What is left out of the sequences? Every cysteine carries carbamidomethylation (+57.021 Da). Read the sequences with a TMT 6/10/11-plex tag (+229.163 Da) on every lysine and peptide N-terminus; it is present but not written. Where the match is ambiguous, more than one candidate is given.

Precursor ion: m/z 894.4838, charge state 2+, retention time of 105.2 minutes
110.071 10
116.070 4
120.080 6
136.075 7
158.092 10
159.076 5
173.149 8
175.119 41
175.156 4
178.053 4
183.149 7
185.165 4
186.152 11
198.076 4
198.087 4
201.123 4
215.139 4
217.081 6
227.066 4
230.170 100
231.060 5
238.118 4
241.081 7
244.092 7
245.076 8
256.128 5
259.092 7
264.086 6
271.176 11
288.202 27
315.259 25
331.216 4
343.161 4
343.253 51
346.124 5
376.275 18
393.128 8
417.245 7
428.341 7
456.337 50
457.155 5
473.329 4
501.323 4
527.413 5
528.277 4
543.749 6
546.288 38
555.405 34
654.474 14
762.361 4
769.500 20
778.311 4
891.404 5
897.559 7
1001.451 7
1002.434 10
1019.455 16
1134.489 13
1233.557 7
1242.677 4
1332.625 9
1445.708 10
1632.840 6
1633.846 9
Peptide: LLVVDQETDEELR
Match probability: 99%
Runners-up: none in contention
Mods: only the fixed ones | Theoretical neutral mass: 1786.9515 Da | Mass error: +0.8 ppm | Cleavages seen: 11 of 12 | Organism: Homo sapiens | Observed mass: 1786.953 Da | Residues the ladder does not order: T8-D9
Assignments:
110.071 10 ?
116.070 4 ?
120.080 6 ?
136.075 7 ?
158.092 10 y1-NH3
159.076 5 ?
173.149 8 ?
175.119 41 y1
175.156 4 ?
178.053 4 ?
183.149 7 ?
185.165 4 ?
186.152 11 ?
198.076 4 ?
198.087 4 ?
201.123 4 ?
215.139 4 ?
217.081 6 TD internal
227.066 4 DE-H2O internal
230.170 100 cleaved tag
231.060 5 ?
238.118 4 ?
241.081 7 EE-H2O internal
244.092 7 DQ internal
245.076 8 DE internal
256.128 5 ?
259.092 7 EE internal
264.086 6 ?
271.176 11 y2-NH3
288.202 27 y2
315.259 25 a1
331.216 4 ?
343.161 4 VDQ internal
343.253 51 b1
346.124 5 ETD internal
376.275 18 ?
393.128 8 ?
417.245 7 y3
428.341 7 a2
456.337 50 b2
457.155 5 ?
473.329 4 ?
501.323 4 ?
527.413 5 a3
528.277 4 y4-H2O
543.749 6 ?
546.288 38 y4
555.405 34 b3
654.474 14 b4
762.361 4 y6
769.500 20 b5
778.311 4 ?
891.404 5 y7
897.559 7 b6
1001.451 7 y8-H2O
1002.434 10 y8-NH3
1019.455 16 y8
1134.489 13 y9
1233.557 7 y10
1242.677 4 b9
1332.625 9 y11
1445.708 10 y12
1632.840 6 ?
1633.846 9 ?

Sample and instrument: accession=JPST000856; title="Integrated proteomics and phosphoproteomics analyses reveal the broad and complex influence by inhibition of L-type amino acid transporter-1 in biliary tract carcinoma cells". The analysed material came from Homo sapiens. The sample: strain: HuCCT1; material: biliary tract cancer cells; extract: whole proteome. Digestion of the proteins employed trypsin. Instrument: Q Exactive.